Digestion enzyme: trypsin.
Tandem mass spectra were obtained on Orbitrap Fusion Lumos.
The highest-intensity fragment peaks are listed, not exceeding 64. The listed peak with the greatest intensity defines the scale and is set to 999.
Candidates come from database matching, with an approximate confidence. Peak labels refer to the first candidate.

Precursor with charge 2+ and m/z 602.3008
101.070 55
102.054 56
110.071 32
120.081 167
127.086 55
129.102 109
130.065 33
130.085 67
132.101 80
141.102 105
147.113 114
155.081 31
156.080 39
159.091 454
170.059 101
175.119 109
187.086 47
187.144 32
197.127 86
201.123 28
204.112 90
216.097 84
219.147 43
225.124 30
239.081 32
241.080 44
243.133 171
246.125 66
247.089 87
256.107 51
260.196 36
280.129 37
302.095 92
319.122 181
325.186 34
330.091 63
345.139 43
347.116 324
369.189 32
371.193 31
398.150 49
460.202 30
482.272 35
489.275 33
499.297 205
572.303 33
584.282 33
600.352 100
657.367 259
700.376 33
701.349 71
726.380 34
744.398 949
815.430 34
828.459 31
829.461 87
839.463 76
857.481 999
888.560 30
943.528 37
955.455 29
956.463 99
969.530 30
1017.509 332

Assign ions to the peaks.
175.119 (y1) | 499.297 (y4) | 600.352 (y5) | 657.367 (y6) | 744.398 (y7) | 857.481 (y8) | 1017.509 (y9) | 347.116 (b2) | 460.202 (b3) | 482.272 (y4-NH3) | 726.380 (y7-H2O) | 839.463 (y8-H2O) | 319.122 (a2) | 197.127 (PV internal) | 201.123 (IS internal) | 325.186 (PVQ internal) | 101.070 (immonium Q) | 159.091 (immonium W)

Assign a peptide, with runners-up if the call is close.
WC[+57.0215]ISGTPVQR
Match confidence: almost certain, 99%